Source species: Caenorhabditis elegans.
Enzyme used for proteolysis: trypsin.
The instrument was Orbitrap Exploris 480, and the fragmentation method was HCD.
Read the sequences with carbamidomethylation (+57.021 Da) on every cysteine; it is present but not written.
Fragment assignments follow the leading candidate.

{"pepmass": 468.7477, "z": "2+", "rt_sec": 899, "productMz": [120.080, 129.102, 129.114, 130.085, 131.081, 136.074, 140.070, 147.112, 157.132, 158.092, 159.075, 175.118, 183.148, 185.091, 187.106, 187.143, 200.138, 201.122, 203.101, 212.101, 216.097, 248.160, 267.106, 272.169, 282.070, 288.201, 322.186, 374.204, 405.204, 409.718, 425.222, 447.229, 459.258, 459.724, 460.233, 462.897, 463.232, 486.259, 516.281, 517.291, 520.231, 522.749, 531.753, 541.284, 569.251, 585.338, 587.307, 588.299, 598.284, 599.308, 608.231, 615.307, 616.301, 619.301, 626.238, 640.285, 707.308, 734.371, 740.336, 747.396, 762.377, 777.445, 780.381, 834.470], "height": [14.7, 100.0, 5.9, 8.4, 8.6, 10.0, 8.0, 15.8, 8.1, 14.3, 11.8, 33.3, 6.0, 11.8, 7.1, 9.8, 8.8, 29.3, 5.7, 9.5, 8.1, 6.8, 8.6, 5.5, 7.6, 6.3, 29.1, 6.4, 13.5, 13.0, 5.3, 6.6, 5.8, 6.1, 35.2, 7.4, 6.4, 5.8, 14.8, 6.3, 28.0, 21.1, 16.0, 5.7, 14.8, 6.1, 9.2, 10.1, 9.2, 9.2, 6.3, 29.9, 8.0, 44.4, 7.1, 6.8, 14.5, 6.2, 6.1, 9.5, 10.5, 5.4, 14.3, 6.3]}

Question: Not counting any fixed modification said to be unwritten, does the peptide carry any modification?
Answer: No, nothing to report.

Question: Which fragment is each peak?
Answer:
immonium F 120.080
a(1) 129.114
y(1)-NH3 158.092
y(1) 175.118
y(2) 322.186
precursor-NH3 2+ 460.233
b(4) 486.259
a(5) 587.307
b(5)-NH3 598.284
b(5) 615.307
b(6) 762.377
y(6) 780.381

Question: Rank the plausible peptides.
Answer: RLESEFR - 95%

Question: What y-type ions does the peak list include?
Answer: y1, y2 and y6.

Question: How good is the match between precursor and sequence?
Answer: From the calculated m/z, 468.7485, an error of -1.7 ppm follows.